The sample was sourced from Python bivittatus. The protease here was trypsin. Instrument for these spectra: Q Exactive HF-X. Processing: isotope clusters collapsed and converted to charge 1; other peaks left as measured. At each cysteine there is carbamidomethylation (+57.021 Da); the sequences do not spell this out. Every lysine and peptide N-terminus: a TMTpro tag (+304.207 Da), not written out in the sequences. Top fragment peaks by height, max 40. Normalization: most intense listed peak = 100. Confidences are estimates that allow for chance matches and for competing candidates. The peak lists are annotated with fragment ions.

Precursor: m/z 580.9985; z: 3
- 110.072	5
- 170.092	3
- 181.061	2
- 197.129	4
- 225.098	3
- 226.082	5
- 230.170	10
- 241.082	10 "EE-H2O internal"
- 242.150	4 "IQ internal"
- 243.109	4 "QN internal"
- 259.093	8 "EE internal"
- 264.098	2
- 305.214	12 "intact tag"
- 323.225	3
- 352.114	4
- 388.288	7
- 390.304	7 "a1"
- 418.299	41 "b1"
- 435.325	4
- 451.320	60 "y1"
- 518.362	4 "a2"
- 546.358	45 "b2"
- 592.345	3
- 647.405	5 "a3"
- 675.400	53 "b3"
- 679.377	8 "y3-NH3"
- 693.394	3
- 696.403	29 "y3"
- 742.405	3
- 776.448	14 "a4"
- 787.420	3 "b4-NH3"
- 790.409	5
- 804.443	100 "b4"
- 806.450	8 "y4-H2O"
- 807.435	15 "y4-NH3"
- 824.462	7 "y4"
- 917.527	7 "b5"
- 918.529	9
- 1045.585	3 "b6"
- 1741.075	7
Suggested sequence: LQEEIQNMK
Confidence: 0.99
Modified residues: only the fixed ones | Chemical formula: C63[13C]14H131N15[15N]4O23S | Calculated mass: 1739.9737 Da | Precursor mass error: -0.0 ppm | Share of listed intensity explained: 85% | Source protein: Vimentin (VIM, A0A9F2NGZ5) | Protein positions: 356-364 | Taxon: Python bivittatus | Measured neutral mass: 1739.974 Da